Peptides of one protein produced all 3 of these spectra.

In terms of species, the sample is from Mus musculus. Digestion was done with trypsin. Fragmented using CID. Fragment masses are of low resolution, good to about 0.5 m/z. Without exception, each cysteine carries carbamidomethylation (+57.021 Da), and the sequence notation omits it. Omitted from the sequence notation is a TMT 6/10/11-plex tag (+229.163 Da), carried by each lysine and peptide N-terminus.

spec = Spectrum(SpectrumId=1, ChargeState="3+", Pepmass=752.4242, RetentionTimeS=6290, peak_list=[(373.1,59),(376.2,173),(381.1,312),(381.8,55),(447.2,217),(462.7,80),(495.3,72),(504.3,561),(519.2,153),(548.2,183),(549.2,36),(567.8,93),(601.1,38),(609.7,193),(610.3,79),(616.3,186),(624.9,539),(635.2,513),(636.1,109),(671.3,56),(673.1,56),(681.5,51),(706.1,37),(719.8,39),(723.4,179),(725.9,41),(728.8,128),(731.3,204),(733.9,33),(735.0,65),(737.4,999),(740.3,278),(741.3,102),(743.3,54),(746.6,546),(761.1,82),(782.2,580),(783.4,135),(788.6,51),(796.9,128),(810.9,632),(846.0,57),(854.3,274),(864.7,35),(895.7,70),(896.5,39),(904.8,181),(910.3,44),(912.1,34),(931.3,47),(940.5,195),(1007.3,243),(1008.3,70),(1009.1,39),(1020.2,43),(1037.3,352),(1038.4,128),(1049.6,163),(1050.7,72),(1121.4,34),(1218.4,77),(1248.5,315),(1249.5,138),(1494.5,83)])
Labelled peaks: y1 +K = 376.2; y2 +A = 447.2; y3 +T = 548.2; y4 +S = 635.2; y5 +F = 782.2; y6 +Q = 910.3; y7 +P = 1007.3; y7²⁺ = 504.3; y8 +N = 1121.4; y9 +P = 1218.4; y9²⁺ = 609.7; y11 +YL = 1494.5; b4 = 761.1; b4²⁺ = 381.1; b5²⁺ +Y = 462.7; b6 +L = 1037.3; b6²⁺ = 519.2; b7²⁺ +P = 567.8; b8 +N = 1248.5; b8²⁺ = 624.9; b9²⁺ +P = 673.1; b10²⁺ +Q = 737.4; b11²⁺ +F = 810.9; b12²⁺ +S = 854.3; b13²⁺ +T = 904.8; b14²⁺ +A = 940.5; b4-H2O = 743.3; b13-H2O²⁺ = 895.7; b8-NH3²⁺ or b8-H2O²⁺ = 616.3; b10-NH3²⁺ or b10-H2O²⁺ = 728.8; y12-NH3²⁺ or y12-H2O²⁺ = 796.9; parent-H2O³⁺ = 746.6; y3 13C = 549.2; y4 13C = 636.1; y5 13C = 783.4; y7 13C = 1008.3; b6 13C = 1038.4; b8 13C = 1249.5
Candidate sequences:
#1 FRLDYLPNPQFSTAK (prob. 99%)

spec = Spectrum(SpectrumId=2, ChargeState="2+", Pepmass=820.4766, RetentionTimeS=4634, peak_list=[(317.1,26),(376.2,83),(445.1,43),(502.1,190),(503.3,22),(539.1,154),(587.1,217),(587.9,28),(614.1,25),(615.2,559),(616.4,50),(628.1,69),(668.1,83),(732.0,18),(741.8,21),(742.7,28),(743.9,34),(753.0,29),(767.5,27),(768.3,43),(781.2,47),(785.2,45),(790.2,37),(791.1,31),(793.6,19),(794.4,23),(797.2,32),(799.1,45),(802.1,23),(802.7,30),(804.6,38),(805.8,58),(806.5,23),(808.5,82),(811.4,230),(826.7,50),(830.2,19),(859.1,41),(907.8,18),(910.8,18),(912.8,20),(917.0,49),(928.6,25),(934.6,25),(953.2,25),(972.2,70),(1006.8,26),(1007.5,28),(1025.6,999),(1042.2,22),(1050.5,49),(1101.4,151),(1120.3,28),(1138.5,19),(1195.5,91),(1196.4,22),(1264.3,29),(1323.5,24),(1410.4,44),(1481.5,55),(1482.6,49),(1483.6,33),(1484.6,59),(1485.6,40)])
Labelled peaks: y1 +K = 376.2; y2 +Y = 539.1; y3 +E = 668.1; y4 +L = 781.2; y6 +PF = 1025.6; y7 +I = 1138.5; y8 +G = 1195.5; y9 +Q = 1323.5; b1 +S = 317.1; b2 +Q = 445.1; b3 +G = 502.1; b4 +I = 615.2; b6 +PF = 859.1; b7 +L = 972.2; b8 +E = 1101.4; a4 = 587.1; parent-H2O²⁺ = 811.4; b3 13C = 503.3; b4 13C = 616.4; y8 13C = 1196.4
Candidate sequences:
#1 SQGIPFLEYK (prob. 99%)

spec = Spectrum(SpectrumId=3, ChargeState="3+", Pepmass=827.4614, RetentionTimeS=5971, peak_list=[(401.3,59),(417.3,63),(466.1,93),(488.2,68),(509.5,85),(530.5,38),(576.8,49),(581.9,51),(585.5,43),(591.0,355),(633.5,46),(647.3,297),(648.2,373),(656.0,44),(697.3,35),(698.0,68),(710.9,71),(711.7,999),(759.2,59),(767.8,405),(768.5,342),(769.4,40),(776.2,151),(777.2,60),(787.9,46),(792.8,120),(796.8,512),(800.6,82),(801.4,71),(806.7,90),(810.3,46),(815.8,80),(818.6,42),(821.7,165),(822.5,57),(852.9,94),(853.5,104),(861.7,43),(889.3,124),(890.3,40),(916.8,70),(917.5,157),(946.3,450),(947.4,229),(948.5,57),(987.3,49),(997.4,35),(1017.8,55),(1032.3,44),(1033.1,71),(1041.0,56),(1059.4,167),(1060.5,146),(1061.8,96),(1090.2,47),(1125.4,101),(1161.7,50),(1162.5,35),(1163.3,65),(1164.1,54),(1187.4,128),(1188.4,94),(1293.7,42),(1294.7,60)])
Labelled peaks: y6 = 488.2; y7 +C = 648.2; y8 +Q = 776.2; y9 +L = 889.3; y10 +G = 946.3; y11 +L = 1059.4; y12 +Q = 1187.4; b4²⁺ = 466.1; b5²⁺ +S = 509.5; b6²⁺ +Y = 591.0; b7 +I = 1293.7; b7²⁺ = 647.3; b8²⁺ +Q = 711.7; b9²⁺ +L = 767.8; b10²⁺ +G = 796.8; b11²⁺ +L = 852.9; b12²⁺ +Q = 917.5; b17²⁺ = 1125.4; parent-H2O³⁺ = 821.7; y8 13C = 777.2; y9 13C = 890.3; y12 13C = 1188.4
Candidate sequences:
#1 KLTESYIQLGLQCAGGAGR (prob. 99%)

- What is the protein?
  Plexin-D1 (Plxnd1, Q3UH93).